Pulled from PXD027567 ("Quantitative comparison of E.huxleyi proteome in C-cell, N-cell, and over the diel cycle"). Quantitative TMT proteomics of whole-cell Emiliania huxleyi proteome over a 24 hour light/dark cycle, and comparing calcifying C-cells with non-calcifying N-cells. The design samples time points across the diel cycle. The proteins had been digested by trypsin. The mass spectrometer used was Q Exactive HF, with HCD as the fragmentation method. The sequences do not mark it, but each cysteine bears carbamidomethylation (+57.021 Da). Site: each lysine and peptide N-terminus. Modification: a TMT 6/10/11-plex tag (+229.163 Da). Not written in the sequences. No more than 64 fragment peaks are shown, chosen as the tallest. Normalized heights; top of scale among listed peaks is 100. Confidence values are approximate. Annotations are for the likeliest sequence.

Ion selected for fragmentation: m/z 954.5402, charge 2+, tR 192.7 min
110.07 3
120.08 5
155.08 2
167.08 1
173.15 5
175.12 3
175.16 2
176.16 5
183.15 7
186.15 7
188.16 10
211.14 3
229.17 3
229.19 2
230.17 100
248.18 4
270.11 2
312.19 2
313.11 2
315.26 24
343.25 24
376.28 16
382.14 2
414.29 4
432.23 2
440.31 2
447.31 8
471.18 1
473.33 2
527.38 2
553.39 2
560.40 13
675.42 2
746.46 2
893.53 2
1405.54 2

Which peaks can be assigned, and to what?
m/z 230.17: intact tag
m/z 315.26: a1
m/z 343.25: b1
m/z 376.28: y1
m/z 560.40: y3
m/z 447.31: y2
m/z 120.08: imm(F)
m/z 675.42: y4
m/z 440.31: b2
m/z 893.53: y6
m/z 746.46: y5
m/z 553.39: b3
m/z 312.19: PIT internal

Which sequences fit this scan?
LPITCSNFADLAK
Chance of being right: 99%

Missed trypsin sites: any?
No.

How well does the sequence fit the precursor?
The calculated m/z is 954.5369, so the error is +3.5 ppm.

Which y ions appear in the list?
y1, y2, y3, y4, y5 and y6.

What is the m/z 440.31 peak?
m/z 440.31 is labelled b2, which refers to the first 2 residues (LP), charge 1+.